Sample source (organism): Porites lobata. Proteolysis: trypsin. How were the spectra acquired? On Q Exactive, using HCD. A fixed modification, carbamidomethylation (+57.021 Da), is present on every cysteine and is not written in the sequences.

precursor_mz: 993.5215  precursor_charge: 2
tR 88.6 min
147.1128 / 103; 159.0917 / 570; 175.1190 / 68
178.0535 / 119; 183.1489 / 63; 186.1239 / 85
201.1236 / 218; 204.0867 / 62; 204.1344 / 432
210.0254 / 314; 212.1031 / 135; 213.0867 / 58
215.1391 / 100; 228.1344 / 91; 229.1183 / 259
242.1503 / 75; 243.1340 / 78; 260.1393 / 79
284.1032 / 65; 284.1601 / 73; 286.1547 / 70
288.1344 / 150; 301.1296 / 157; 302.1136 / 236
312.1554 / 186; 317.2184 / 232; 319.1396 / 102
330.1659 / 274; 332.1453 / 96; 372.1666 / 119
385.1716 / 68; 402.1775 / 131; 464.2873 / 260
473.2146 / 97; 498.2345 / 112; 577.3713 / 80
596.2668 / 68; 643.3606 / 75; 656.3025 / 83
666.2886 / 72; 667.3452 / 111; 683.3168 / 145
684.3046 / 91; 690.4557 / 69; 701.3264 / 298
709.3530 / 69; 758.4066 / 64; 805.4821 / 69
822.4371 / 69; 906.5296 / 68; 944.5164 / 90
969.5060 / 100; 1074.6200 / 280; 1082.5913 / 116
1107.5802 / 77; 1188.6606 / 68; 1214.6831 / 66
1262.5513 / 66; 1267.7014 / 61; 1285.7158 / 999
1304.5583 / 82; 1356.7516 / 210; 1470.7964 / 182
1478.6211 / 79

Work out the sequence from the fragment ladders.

Charge 2+ and m/z 993.5215 put the neutral mass of the precursor at 1985.028 Da.

y ladder (C-terminus first), start = water + proton (19.018):
y1 147.1128: +128.0950 = K
y2 204.1344: +57.0216 = G
y3 317.2184: +113.0840 = L/I
y4 464.2873: +147.0689 = F
y5 577.3713: +113.0840 = L/I
y6 690.4557: +113.0844 = L/I
y7 805.4821: +115.0264 = D
y8 906.5296: +101.0475 = T
y10 1074.6200: +168.0904 = perhaps A + P (order unknown)
y11 1188.6606: +114.0406 = N
y12 1285.7158: +97.0552 = P
y13 1356.7516: +71.0358 = A
y14 1470.7964: +114.0448 = N
Last y ion to MH+: 515.24 = residues not identified by this step

b series, N-terminal residue first, counted from a proton (1.007):
b2 229.1183: +228.1110 = perhaps D + L/I, or E + V, or M + P (order unknown)
b3 330.1659: +101.0476 = T
b 701.3264: +371.1605 = residues not identified by this step

From b 330.1659, y 1470.7964 and the neutral mass: 186.08 = W

Reading, N- to C-terminus: (228.1110 Da)TWNAPN(168.0904 Da)TDLLFLGK (unresolved stretches are given as masses). Any L could be I.

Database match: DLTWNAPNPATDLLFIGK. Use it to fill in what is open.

228.1110: DL, 228.111 by calculation
168.0904: PA, 168.090 by calculation
Its calculated mass is 1985.026 Da, and the precursor gives 1985.028.

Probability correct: 0.99
Interpreted peaks: 147.1128 [y1]; 204.1344 [y2]; 317.2184 [y3]; 464.2873 [y4]; 577.3713 [y5]; 690.4557 [y6]; 805.4821 [y7]; 906.5296 [y8]; 1074.6200 [y10]; 1188.6606 [y11]; 1285.7158 [y12]; 643.3606 [y12^2]; 1356.7516 [y13]; 1470.7964 [y14]; 229.1183 [b2]; 330.1659 [b3]; 701.3264 [b6]; 186.1239 [y2-H2O]; 1267.7014 [y12-H2O]; 312.1554 [b3-H2O]; 498.2345 [b4-H2O]; 683.3168 [b6-H2O]; 684.3046 [b6-NH3]; 201.1236 [a2]; 212.1031 [internal PN]; 215.1391 [internal LT]; 260.1393 [internal TW-CO]; 288.1344 [internal TW]; 301.1296 [internal WN]; 372.1666 [internal WNA]; 385.1716 [internal PATD]; 402.1775 [internal TWN]; 473.2146 [internal TWNA]; 596.2668 [internal PNPATD]; 159.0917 [immonium W]